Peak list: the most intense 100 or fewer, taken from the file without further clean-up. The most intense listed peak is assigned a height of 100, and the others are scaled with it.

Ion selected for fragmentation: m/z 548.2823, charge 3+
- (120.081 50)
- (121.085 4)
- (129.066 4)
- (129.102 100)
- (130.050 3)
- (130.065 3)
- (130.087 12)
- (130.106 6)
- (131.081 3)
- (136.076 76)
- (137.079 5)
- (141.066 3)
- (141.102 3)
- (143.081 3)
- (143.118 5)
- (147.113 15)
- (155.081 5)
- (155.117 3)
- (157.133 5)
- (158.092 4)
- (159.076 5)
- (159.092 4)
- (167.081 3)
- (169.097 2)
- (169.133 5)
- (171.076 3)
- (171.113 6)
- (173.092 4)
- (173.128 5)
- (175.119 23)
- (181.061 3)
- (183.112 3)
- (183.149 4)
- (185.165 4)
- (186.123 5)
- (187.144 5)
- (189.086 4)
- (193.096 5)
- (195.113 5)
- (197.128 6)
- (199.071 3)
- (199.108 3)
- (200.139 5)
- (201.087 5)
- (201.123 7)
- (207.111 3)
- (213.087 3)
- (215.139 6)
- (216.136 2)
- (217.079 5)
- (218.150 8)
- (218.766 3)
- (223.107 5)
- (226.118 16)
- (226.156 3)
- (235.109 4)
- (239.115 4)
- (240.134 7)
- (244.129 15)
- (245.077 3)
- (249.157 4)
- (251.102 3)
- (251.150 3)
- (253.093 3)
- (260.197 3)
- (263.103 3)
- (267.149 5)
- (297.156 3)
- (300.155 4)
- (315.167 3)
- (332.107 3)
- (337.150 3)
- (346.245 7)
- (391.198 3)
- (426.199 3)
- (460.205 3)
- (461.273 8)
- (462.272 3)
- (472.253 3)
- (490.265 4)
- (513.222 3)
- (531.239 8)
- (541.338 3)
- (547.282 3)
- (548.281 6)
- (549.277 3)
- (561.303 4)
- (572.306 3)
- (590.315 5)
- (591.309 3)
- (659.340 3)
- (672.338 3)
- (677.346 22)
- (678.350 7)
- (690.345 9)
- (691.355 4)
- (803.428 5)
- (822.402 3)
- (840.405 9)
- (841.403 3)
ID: FDKVAELYSEDKAK
Probability: 99%
Modifications: none; Matched intensity: 58%; Precursor neutral mass: 1641.825 Da
What each peak is: 120.081 = imm F | 121.085 = imm F isotope | 129.102 = y1-H2O | 130.087 = y1-NH3 | 136.076 = imm Y | 137.079 = imm Y isotope | 147.113 = y1 | 200.139 = y2-H2O | 201.123 = y2-NH3 | 218.150 = y2 | 235.109 = a2 | 263.103 = b2 | 300.155 = internal VAE | 315.167 = internal DKA | 332.107 = internal SED | 346.245 = y3 | 391.198 = b3 | 460.205 = internal SEDK | 461.273 = y4 | 462.272 = a4 | 472.253 = b4-H2O | 490.265 = b4 | 548.281 = prec 3+ | 561.303 = b5 | 572.306 = y5-H2O | 590.315 = y5 | 659.340 = y6-H2O | 672.338 = b6-H2O | 677.346 = y6 | 678.350 = y6 isotope | 690.345 = b6 | 803.428 = b7 | 822.402 = y7-H2O | 840.405 = y7 | 841.403 = y7 isotope

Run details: Cleaved with trypsin. Data were collected with HCD fragmentation on Q Exactive.